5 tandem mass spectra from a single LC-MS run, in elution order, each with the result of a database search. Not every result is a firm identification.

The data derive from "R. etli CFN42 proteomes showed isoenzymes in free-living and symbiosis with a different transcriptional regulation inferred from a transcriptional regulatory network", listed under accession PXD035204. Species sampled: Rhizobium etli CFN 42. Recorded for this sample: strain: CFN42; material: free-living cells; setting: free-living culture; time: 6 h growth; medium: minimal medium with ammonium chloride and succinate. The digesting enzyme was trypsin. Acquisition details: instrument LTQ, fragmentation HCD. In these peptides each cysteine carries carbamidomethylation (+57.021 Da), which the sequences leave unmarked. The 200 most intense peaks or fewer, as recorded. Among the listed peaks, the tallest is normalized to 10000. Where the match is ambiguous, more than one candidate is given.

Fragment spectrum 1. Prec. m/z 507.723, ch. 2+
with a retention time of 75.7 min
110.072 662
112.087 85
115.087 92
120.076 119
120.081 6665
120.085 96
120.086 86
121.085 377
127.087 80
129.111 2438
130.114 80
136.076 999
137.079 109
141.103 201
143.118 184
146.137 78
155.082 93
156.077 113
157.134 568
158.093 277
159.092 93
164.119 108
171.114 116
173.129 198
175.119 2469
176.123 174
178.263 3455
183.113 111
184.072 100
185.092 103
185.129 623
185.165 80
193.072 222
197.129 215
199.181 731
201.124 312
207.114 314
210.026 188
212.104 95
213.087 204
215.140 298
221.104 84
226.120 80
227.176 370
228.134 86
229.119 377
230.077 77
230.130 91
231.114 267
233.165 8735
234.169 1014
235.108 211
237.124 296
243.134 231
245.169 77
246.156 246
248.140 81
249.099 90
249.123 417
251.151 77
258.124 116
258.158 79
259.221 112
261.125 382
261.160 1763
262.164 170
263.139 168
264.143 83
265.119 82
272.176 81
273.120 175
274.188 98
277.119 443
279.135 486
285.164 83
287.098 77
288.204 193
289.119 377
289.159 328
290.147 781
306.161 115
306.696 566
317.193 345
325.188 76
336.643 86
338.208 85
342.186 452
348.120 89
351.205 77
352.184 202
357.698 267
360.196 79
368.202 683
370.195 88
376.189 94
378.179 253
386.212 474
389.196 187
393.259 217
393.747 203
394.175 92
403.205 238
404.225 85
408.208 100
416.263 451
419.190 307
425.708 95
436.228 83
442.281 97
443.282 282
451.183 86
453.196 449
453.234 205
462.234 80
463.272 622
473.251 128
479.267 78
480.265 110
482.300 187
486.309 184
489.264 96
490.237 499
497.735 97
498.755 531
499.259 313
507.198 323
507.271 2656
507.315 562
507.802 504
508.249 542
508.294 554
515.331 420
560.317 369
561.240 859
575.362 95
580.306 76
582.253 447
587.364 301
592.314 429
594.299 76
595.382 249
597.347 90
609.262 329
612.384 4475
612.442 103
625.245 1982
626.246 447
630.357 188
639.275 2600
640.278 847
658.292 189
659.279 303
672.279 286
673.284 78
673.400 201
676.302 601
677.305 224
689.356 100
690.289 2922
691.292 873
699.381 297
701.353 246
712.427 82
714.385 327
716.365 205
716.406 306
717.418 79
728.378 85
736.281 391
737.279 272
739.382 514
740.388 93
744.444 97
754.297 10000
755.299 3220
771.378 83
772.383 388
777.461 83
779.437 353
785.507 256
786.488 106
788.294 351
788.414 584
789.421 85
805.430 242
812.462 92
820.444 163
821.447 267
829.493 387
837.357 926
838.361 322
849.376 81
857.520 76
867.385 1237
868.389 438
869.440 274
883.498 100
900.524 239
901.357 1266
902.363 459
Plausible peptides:
  LFEGDMM[Oxidation]R (0.50)
  LFEGDM[Oxidation]MR (0.45)
Species: Rhizobium etli
Interpreted peaks under the best match:
175.12	y(1)
453.20	y(3)
625.25	y(5)
901.36	y(7)
451.18	y(7)++
261.16	b(2)
158.09	y(1)-NH3
258.16	y(2)-CH4SO
389.20	y(3)-CH4SO
690.29	y(6)-CH4SO
736.28	y(6)-H2O
837.36	y(7)-CH4SO
233.17	a(2)
249.12	FE-CO internal
277.12	FE internal
112.09	imm(R-NH3)
120.08	imm(F)
121.09	imm(F) 13C
176.12	y(1) 13C
234.17	a(2) 13C
262.16	b(2) 13C
626.25	y(5) 13C
691.29	y(6)-CH4SO 13C
737.28	y(6)-H2O 13C
838.36	y(7)-CH4SO 13C
902.36	y(7) 13C

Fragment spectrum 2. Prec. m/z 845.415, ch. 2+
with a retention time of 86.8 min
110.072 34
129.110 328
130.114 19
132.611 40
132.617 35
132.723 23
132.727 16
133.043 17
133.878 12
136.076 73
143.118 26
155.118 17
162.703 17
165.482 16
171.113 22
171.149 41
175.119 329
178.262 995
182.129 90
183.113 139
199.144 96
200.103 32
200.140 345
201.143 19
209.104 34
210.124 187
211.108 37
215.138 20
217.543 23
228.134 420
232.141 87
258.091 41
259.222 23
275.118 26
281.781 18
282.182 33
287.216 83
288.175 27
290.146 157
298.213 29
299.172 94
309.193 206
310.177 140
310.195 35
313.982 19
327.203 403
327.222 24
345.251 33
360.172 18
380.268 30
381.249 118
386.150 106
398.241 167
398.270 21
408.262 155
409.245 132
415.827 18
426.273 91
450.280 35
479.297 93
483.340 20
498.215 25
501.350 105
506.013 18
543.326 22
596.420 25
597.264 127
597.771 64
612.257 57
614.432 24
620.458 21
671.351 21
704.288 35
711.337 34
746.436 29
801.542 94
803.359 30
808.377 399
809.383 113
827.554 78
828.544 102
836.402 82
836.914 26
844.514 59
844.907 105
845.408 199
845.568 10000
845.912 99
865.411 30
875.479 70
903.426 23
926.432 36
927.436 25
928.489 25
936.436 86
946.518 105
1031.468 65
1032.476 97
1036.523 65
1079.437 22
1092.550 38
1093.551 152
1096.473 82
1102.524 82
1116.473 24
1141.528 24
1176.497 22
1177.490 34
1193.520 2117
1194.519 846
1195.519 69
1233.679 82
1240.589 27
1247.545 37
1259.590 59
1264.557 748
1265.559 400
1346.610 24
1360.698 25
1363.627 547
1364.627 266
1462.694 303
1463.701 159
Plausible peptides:
  QVVVAPCQPVNCYR (0.99)
Formula: C72H116N22O21S2
Species: Rhizobium etli
Interpreted peaks:
175.12	y(1)
498.22	y(3)
612.26	y(4)
808.38	y(6)
936.44	y(7)
1096.47	y(8)
1193.52	y(9)
597.26	y(9)++
1264.56	y(10)
1363.63	y(11)
1462.69	y(12)
228.13	b(2)
327.20	b(3)
426.27	b(4)
1079.44	y(8)-NH3
1176.50	y(9)-NH3
1346.61	y(11)-NH3
210.12	b(2)-H2O
211.11	b(2)-NH3
309.19	b(3)-H2O
310.18	b(3)-NH3
408.26	b(4)-H2O
409.25	b(4)-NH3
479.30	b(5)-H2O
200.14	a(2)
836.40	precursor-H2O++
143.12	VA-CO internal
171.11	VA internal
171.15	VV-CO internal
199.14	VV internal
258.09	PC internal
298.21	VVV internal
386.15	PCQ internal
133.04	imm(C(cam))
136.08	imm(Y)
201.14	a(2) 13C
310.20	b(3)-H2O 13C
597.77	y(9)++ 13C
809.38	y(6) 13C
1194.52	y(9) 13C
1195.52	y(9) 13C2
1265.56	y(10) 13C
1364.63	y(11) 13C
1463.70	y(12) 13C

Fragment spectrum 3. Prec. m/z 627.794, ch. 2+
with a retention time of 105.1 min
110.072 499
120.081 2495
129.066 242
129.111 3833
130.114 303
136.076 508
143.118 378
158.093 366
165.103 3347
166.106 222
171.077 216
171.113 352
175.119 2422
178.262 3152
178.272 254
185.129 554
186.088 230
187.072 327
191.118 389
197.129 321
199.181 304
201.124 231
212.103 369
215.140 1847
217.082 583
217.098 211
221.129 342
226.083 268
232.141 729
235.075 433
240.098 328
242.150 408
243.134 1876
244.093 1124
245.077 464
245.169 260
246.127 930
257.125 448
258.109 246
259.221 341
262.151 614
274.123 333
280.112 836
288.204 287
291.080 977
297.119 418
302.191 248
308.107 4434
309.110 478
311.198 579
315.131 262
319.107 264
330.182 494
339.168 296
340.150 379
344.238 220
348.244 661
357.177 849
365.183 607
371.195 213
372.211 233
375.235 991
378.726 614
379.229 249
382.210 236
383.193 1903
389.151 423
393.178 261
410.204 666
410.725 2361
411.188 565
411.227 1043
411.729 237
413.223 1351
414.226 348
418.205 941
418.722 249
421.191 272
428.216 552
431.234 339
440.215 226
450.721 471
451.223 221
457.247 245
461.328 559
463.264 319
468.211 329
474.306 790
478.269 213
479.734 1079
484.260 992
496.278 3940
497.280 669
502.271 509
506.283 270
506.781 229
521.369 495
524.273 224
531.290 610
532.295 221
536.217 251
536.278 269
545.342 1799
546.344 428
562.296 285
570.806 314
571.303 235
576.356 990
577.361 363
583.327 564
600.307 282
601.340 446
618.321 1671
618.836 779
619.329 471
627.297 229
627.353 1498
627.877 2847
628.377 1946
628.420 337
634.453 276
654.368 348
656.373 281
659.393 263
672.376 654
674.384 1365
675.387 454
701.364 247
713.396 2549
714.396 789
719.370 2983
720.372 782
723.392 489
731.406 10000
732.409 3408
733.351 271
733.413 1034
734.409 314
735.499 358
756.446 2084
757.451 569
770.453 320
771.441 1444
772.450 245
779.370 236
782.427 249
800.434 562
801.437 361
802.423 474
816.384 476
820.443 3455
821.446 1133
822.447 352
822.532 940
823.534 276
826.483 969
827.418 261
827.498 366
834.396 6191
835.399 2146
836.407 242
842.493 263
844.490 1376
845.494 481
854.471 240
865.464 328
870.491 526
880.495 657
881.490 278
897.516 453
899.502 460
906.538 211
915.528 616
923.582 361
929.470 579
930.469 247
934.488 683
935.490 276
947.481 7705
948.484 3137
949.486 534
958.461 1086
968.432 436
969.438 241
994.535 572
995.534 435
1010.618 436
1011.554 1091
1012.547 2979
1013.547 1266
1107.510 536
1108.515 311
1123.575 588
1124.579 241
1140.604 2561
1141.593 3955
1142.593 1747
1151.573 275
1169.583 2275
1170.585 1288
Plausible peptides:
  FCIDTSLGEGR (0.99)
Formula: C52H83N15O19S
Species: Rhizobium etli
Interpreted peaks:
175.12	y(1)
232.14	y(2)
418.21	y(4)
531.29	y(5)
618.32	y(6)
719.37	y(7)
834.40	y(8)
947.48	y(9)
1107.51	y(10)
308.11	b(2)
421.19	b(3)
536.22	b(4)
158.09	y(1)-NH3
600.31	y(6)-H2O
701.36	y(7)-H2O
816.38	y(8)-H2O
929.47	y(9)-H2O
280.11	a(2)
389.15	CID internal
120.08	imm(F)
309.11	b(2) 13C
532.30	y(5) 13C
619.33	y(6) 13C
720.37	y(7) 13C
835.40	y(8) 13C
836.41	y(8) 13C2
930.47	y(9)-H2O 13C
948.48	y(9) 13C
949.49	y(9) 13C2
1108.52	y(10) 13C
Probably mixed in: DQIQPASLDLR (2+), giving b(2) 244.09, y(2) 288.20, b(3) 357.18, y(6) 674.38, y(7) 771.44, y(8) 899.50

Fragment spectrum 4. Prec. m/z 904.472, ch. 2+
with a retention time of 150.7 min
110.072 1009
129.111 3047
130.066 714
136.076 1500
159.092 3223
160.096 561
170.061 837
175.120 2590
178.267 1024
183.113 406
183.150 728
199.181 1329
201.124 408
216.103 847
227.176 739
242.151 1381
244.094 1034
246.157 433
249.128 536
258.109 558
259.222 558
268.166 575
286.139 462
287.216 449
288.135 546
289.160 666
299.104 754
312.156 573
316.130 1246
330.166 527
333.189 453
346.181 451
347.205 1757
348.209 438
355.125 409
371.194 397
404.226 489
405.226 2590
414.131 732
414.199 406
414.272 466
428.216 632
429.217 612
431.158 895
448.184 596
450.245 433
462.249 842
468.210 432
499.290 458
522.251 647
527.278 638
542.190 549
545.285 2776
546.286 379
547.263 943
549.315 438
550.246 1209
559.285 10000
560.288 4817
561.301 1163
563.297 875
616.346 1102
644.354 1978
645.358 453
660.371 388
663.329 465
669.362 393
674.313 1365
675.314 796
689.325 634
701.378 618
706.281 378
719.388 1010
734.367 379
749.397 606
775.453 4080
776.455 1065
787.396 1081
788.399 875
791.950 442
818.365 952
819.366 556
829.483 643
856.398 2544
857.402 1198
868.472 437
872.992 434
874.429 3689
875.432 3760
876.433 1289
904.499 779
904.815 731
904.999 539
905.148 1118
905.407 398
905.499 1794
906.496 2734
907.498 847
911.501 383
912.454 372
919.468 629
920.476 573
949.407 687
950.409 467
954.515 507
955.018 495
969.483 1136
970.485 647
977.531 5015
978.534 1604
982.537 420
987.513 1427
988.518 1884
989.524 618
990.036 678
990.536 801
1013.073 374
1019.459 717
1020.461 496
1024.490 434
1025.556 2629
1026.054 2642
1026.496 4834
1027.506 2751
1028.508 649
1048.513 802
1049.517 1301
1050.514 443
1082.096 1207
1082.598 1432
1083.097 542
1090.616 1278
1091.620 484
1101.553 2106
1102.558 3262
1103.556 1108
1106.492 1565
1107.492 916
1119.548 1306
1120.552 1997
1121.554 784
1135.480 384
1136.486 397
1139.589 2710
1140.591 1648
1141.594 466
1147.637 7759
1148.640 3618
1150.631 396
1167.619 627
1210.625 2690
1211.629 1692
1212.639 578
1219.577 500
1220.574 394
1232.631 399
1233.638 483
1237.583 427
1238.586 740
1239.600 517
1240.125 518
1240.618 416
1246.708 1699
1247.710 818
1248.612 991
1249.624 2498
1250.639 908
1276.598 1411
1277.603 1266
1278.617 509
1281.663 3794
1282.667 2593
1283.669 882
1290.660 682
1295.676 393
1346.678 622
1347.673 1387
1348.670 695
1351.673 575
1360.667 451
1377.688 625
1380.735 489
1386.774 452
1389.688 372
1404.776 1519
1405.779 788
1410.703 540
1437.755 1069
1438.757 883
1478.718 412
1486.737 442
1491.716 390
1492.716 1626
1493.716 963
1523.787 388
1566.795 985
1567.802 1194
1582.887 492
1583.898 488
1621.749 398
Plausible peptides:
  IQEGVAALGGYAEVFQR (0.99)
Formula: C81H126N22O25
Species: Rhizobium etli
Interpreted peaks:
175.12	y(1)
450.25	y(3)
549.32	y(4)
749.40	y(6)
912.45	y(7)
969.48	y(8)
1026.50	y(9)
1139.59	y(10)
1210.63	y(11)
1281.66	y(12)
1380.74	y(13)
1437.76	y(14)
1566.80	y(15)
242.15	b(2)
371.19	b(3)
428.22	b(4)
669.36	b(7)
136.08	imm(Y)
970.49	y(8) 13C
1027.51	y(9) 13C
1028.51	y(9) 13C2
1140.59	y(10) 13C
1141.59	y(10) 13C2
1211.63	y(11) 13C
1212.64	y(11) 13C2
1282.67	y(12) 13C
1283.67	y(12) 13C2
1438.76	y(14) 13C
1567.80	y(15) 13C
Probably mixed in: ISEMGGLAEQMVAESVR (2+), giving b(2) 201.12, b(3) 330.17, y(5) 561.30, y(6) 660.37, y(8) 919.47, y(9) 1048.51, y(10) 1119.55, y(11) 1232.63, y(13) 1346.68

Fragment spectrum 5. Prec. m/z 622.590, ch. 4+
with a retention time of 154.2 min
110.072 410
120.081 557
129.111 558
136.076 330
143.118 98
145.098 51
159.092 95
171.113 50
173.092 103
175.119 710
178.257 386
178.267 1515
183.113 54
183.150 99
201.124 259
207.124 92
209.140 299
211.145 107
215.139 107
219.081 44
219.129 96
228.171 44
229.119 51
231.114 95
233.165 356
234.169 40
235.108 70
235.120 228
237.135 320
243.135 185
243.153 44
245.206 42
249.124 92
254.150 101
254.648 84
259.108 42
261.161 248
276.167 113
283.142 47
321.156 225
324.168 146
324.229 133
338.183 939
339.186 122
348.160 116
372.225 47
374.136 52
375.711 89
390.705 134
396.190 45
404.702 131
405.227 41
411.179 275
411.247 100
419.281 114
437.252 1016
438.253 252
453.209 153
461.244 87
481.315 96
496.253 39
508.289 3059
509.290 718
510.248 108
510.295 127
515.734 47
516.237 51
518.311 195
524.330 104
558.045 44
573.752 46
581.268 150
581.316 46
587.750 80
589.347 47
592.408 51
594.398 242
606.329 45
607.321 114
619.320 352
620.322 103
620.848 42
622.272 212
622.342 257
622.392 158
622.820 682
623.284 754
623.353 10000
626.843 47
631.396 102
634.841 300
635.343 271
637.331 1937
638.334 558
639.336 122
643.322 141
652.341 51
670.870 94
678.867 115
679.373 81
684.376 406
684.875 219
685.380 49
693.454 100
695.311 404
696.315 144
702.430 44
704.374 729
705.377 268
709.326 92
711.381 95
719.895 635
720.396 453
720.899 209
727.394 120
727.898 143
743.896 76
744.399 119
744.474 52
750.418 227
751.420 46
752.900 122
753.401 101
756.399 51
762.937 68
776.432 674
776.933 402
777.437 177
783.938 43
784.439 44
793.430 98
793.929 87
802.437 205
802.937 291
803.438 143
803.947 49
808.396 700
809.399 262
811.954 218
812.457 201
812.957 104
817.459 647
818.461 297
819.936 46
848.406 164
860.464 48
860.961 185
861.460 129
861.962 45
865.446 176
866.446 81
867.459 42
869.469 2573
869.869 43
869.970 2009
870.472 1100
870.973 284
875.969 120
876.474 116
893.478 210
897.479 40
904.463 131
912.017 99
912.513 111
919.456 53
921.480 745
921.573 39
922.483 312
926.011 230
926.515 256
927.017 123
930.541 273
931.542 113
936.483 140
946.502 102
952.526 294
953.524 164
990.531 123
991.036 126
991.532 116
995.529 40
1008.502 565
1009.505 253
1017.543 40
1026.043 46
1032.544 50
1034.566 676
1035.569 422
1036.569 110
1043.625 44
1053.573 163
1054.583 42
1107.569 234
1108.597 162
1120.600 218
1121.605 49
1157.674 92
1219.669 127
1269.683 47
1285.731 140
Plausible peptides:
  VSHEQNLILPHVALADLEAVYR (0.99)
Formula: C112H179N31O33
Species: Rhizobium etli
Interpreted peaks:
175.12	y(1)
338.18	y(2)
437.25	y(3)
219.13	y(3)++
508.29	y(4)
254.65	y(4)++
637.33	y(5)
750.42	y(6)
375.71	y(6)++
865.45	y(7)
936.48	y(8)
1120.60	y(10)
1219.67	y(11)
678.87	y(12)++
727.39	y(13)++
783.94	y(14)++
324.17	b(3)
453.21	b(4)
581.27	b(5)
695.31	b(6)
348.16	b(6)++
808.40	b(7)
404.70	b(7)++
921.48	b(8)
461.24	b(8)++
1034.57	b(9)
634.84	b(11)++
684.38	b(12)++
719.90	b(13)++
776.43	b(14)++
811.95	b(15)++
869.47	b(16)++
926.01	b(17)++
990.53	b(18)++
1026.04	b(19)++
321.16	y(2)-NH3
619.32	y(5)-H2O
919.46	y(8)-NH3
1032.54	y(9)-NH3
396.19	b(7)-NH3++
1017.54	b(9)-NH3
711.38	b(13)-NH3++
860.46	b(16)-H2O++
860.96	b(16)-NH3++
143.12	VA-CO internal
171.11	VA internal
183.15	LP-CO internal
201.12	DL-CO internal
207.12	PH-CO internal
209.14	HV-CO internal
211.15	LP internal
215.14	LE-CO internal
229.12	DL internal
235.12	PH internal
237.14	HV internal
243.14	LE internal
324.23	ILP internal
405.23	PHVA internal
518.31	PHVAL internal
589.35	PHVALA internal
110.07	imm(H)
136.08	imm(Y)
339.19	y(2) 13C
438.25	y(3) 13C
509.29	y(4) 13C
510.30	y(4) 13C2
620.32	y(5)-H2O 13C
635.34	b(11)++ 13C
638.33	y(5) 13C
639.34	y(5) 13C2
679.37	y(12)++ 13C
684.88	b(12)++ 13C
685.38	b(12)++ 13C2
696.32	b(6) 13C
720.40	b(13)++ 13C
720.90	b(13)++ 13C2
727.90	y(13)++ 13C
751.42	y(6) 13C
776.93	b(14)++ 13C
777.44	b(14)++ 13C2
784.44	y(14)++ 13C
809.40	b(7) 13C
812.46	b(15)++ 13C
812.96	b(15)++ 13C2
861.46	b(16)-NH3++ 13C
861.96	b(16)-NH3++ 13C2
866.45	y(7) 13C
869.97	b(16)++ 13C
870.47	b(16)++ 13C2
870.97	b(16)++ 13C3
922.48	b(8) 13C
926.52	b(17)++ 13C
927.02	b(17)++ 13C2
991.04	b(18)++ 13C
991.53	b(18)++ 13C2
1035.57	b(9) 13C
1036.57	b(9) 13C2
1121.61	y(10) 13C